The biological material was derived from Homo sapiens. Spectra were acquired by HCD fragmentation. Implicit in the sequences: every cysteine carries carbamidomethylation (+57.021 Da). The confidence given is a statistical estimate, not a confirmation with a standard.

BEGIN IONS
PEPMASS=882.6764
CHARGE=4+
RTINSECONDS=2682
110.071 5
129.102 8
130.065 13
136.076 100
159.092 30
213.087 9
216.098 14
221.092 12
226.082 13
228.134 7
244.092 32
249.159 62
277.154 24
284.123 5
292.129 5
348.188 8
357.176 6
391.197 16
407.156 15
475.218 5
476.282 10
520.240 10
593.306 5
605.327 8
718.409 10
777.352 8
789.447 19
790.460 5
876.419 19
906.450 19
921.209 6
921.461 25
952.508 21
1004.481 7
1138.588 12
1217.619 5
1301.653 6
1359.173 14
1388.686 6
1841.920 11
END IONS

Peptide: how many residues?
31 amino acid residues.

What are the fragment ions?
110.071: Imm-H, 129.102: y1-H2O+, 136.076: Imm-Y, 159.092: Imm-W, 213.087: internal PD, 216.098: internal NE-CO, 221.092: internal YG, 226.082: internal NE-H2O, 228.134: internal LN, 244.092: internal NE, 249.159: a2+, 277.154: b2+, 284.123: internal APD, 292.129: internal YGA, 348.188: y3+, 357.176: internal LNE, 391.197: b3+, 407.156: internal NEY, 476.282: y4+, 520.240: b4+, 605.327: y5+, 718.409: y6+, 789.447: y7+, 906.450: y24+++, 921.461: y15++, 952.508: y8+, 1138.588: y9+, 1217.619: y21++, 1301.653: y10+, 1359.173: y24++, 1388.686: y11+, 1841.920: y15+

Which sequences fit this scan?
YLNEYGAPDAGGLEHVPLGWSYWYALEKNSK [99%]

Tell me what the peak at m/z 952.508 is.
The annotation at m/z 952.508 is y8+, which stands for the last 8 residues (YALEKNSK), charge 1+.